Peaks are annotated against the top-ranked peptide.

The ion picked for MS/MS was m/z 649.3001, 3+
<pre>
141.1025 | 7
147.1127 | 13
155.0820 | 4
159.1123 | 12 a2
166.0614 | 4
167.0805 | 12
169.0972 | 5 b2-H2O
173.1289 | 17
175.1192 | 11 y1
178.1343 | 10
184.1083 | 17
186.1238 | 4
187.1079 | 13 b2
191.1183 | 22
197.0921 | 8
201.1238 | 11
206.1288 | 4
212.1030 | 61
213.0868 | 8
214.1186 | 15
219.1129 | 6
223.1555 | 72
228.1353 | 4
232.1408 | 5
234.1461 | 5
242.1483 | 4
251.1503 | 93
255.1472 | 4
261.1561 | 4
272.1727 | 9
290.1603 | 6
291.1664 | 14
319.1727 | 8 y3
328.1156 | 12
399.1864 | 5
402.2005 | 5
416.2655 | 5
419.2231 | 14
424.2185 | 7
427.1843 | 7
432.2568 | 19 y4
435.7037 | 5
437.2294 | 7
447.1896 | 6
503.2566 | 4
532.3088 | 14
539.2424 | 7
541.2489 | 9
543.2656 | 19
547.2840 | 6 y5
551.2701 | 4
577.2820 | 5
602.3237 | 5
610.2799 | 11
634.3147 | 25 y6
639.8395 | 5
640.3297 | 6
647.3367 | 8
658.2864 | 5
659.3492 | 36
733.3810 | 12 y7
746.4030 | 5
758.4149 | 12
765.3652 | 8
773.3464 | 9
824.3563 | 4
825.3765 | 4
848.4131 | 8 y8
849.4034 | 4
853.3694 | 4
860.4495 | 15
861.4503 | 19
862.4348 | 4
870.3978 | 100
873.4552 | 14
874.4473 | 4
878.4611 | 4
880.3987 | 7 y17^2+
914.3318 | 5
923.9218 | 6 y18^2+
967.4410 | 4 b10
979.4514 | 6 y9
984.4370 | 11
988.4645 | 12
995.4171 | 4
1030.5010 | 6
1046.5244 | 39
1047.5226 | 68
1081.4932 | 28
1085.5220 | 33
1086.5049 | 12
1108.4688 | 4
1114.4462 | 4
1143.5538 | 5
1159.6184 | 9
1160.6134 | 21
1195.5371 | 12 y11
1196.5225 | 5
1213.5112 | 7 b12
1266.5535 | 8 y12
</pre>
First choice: VSIGEGHASEMDVSDLGSR [90%]
Chemical formula: C78H128N24O32S
Monoisotopic mass: 1944.8847 Da
Mass error: -3.2 ppm
Explained intensity: 13%
Bond coverage: 12 of 18
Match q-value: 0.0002
Precursor neutral mass: 1944.878 Da
Order not fixed by the main ion series: I3-H7, S9-E10, G17-S18
Probable co-eluting peptide: HLWNVDLQGSK (2+, m/z 648.84): y1 (147.1127) | y2 (234.1461) | b2 (251.1503) | y3 (291.1664) | y4 (419.2231) | b3 (437.2294) | y5 (532.3088) | b4 (551.2701) | y6 (647.3367) | y7 (746.4030) | b6 (765.3652) | y8 (860.4495) | y9 (1046.5244) | y10 (1159.6184)

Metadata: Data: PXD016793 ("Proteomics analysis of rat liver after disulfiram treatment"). The biological source of the sample is Rattus norvegicus. Liver homogenized in sodium deoxycholate buffer, reduced/alkylated (TCEP, chloroacetamide), trypsin digested, SDB-RPS StageTip cleanup; nanoLC C18 120 min gradient, Q Exactive HF-X DDA top20 HCD positive mode; MaxQuant LFQ. Sample details: strain: Sprague-Dawley; material: liver; treatment: disulfiram; dose: 100 mg/kg body weight; medium: standard diet; time: 12 weeks. Protein digestion was performed with trypsin. The technique used to fragment the peptides was HCD.